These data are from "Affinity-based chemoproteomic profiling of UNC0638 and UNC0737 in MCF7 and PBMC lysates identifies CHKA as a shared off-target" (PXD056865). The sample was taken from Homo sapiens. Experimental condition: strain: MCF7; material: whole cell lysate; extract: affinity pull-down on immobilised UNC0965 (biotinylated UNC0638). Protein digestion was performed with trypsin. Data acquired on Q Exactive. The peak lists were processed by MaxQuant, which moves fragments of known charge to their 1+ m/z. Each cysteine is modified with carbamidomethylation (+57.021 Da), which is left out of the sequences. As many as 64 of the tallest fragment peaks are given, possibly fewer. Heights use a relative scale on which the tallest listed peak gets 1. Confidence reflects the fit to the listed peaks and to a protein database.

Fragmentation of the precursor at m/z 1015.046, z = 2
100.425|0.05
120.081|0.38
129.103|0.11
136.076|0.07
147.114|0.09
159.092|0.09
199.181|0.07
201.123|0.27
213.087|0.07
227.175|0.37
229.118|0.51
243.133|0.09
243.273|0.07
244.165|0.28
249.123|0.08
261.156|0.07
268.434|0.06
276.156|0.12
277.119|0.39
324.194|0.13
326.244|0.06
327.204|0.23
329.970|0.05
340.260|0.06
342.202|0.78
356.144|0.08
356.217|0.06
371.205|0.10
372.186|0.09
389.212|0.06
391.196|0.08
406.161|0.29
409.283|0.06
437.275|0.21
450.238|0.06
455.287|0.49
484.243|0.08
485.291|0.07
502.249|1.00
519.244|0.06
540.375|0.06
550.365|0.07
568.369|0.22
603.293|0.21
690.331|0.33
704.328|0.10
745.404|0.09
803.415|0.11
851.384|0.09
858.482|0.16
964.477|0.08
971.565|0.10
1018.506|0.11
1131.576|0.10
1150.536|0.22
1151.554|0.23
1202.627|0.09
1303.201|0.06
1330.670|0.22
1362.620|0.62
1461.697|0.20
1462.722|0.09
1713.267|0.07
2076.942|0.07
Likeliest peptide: EVLLLMQALNTLSTPEEK (confidence 0.99)
Mods: none
Molecular formula: C89H153N21O30S
Share of listed intensity explained: 54%
Bonds covered: 14 of 17
Measured neutral mass: 2028.077 Da
Marked peaks: y4 = 502.249; b3 = 342.202; b2 = 229.118; b4 = 455.287; internal LL = 227.175; y6 = 690.331; a2 = 201.123; b5 = 568.369; y12 = 1330.670; b4-H2O = 437.275; y5 = 603.293; b3-H2O = 324.194; y2 = 276.156; y1-H2O = 129.103; y9 = 1018.506; y7 = 803.415; y10 = 1131.576; y11 = 1202.627; y1 = 147.114; internal PEE = 356.144; y4-H2O = 484.243; b5-H2O = 550.365; internal LL-CO = 199.181; internal LLL = 340.260; a5 = 540.375; internal VLL = 326.244